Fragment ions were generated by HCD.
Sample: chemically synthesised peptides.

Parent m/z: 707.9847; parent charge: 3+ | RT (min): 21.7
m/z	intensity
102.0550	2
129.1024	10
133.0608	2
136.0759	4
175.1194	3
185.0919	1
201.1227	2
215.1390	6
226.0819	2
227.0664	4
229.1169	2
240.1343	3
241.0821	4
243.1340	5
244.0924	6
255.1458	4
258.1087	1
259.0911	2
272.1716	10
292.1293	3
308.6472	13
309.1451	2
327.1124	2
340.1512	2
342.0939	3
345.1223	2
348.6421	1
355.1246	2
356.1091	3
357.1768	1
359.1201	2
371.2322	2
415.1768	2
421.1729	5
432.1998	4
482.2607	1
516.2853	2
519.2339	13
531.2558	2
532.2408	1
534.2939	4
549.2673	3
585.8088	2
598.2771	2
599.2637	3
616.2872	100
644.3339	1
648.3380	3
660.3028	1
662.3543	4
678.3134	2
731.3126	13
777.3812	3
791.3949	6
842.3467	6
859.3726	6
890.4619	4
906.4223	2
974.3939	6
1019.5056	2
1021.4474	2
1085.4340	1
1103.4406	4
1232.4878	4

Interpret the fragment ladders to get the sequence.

Precursor m/z 707.9847, charge 3+, neutral mass 2120.932 Da.

Reading the y ions from the C-terminus, with water plus a proton (19.018) as the start:
y1 175.1194: +156.1016 = R
y2 272.1716: +97.0522 = P
y3 432.1998: +160.0282 = C(+57.02)
y4 519.2339: +87.0341 = S
y5 616.2872: +97.0533 = P
y6 731.3126: +115.0254 = D
y7 859.3726: +128.0600 = Q
y8 974.3939: +115.0213 = D
y9 1103.4406: +129.0467 = E
y10 1232.4878: +129.0472 = E
Last y -> MH+ (whole peptide): 889.45 = residues left unassigned

b series (read from the N-terminus; start 1.007, a proton):
b2 243.1340: +242.1267 = a gap that may be E + L/I, or K + N (this step gives no order)
b3 371.2322: +128.0982 = K
b4 534.2939: +163.0617 = Y
b5 662.3543: +128.0604 = Q
b6 791.3949: +129.0406 = E
b7 890.4619: +99.0670 = V
b8 1019.5056: +129.0437 = E

These singly charged ions give only part of the sequence: <242.1267>KYQEVEEDQDPSC(+57.02)PR.

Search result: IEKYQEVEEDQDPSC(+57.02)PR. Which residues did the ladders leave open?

IE accounts for the 242.1267 gap (calc. 242.127).
The peptide's calculated mass is 2120.932 Da.

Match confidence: 0.99
Fragment matches:
102.0550 → imm(E)
136.0759 → imm(Y)
175.1194 → y1
185.0919 → int(PS)
201.1227 → int(EV-CO)
215.1390 → a2
229.1169 → int(EV)
241.0821 → int(EE-H2O)
243.1340 → b2
244.0924 → int(DQ)
255.1458 → y2-NH3
258.1087 → int(QE)
259.0911 → int(EE)
272.1716 → y2
292.1293 → int(YQ)
308.6472 → y5++
327.1124 → int(PSC(+57.02)-H2O)
345.1223 → int(PSC(+57.02))
357.1768 → int(QEV)
359.1201 → int(DQD)
371.2322 → b3
415.1768 → y3-NH3
421.1729 → int(YQE)
432.1998 → y3
516.2853 → b4-H2O
519.2339 → y4
534.2939 → b4
549.2673 → int(EKYQ)
598.2771 → y5-H2O
599.2637 → y5-NH3
616.2872 → y5
644.3339 → b5-H2O
662.3543 → b5
731.3126 → y6
791.3949 → b6
842.3467 → y7-NH3
859.3726 → y7
890.4619 → b7
974.3939 → y8
1019.5056 → b8
1085.4340 → y9-H2O
1103.4406 → y9
1232.4878 → y10